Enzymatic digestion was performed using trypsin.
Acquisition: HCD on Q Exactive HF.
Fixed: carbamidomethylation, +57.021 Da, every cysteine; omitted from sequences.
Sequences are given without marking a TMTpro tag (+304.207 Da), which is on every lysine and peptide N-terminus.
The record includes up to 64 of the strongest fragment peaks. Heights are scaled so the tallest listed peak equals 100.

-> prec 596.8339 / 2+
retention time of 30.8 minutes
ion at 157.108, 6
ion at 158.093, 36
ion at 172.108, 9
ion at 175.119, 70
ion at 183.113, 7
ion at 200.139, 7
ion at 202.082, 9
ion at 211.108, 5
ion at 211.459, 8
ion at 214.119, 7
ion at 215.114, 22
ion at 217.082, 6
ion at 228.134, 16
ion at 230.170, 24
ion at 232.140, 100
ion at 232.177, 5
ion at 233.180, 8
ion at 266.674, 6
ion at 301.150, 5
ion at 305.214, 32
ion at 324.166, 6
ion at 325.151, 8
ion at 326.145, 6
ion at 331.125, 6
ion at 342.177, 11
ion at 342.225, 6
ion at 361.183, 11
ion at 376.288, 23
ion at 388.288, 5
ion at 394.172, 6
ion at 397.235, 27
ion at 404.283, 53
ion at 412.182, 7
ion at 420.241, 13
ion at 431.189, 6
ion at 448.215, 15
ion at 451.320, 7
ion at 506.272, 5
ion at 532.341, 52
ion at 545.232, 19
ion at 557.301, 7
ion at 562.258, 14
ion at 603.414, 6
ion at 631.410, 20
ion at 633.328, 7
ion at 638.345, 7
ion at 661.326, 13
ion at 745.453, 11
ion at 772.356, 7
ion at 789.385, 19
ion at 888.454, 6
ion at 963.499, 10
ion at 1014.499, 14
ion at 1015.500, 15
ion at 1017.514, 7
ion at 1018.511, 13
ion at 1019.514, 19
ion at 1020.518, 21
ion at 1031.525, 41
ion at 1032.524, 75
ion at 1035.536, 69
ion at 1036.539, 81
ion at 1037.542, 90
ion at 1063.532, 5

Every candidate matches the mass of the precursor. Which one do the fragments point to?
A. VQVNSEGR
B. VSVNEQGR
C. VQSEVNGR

A, sequence VQVNSEGR. Matched b and y ions per candidate: 11 for A, 4 for B and 6 for C.

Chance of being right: 99%
Peak annotations: [(232.14, "y2"), (175.12, "y1"), (404.28, "b1"), (532.34, "b2"), (158.09, "y1-NH3"), (305.21, "tag ion"), (376.29, "a1"), (215.11, "y2-NH3"), (631.41, "b3"), (789.39, "y7"), (545.23, "y5-NH3"), (448.22, "y4"), (562.26, "y5"), (661.33, "y6"), (361.18, "y3"), (342.18, "int(QVN)"), (745.45, "b4"), (772.36, "y7-NH3"), (603.41, "a3"), (157.11, "y1-H2O"), (331.13, "int(NSE)"), (431.19, "y4-NH3"), (301.15, "int(VNS)")]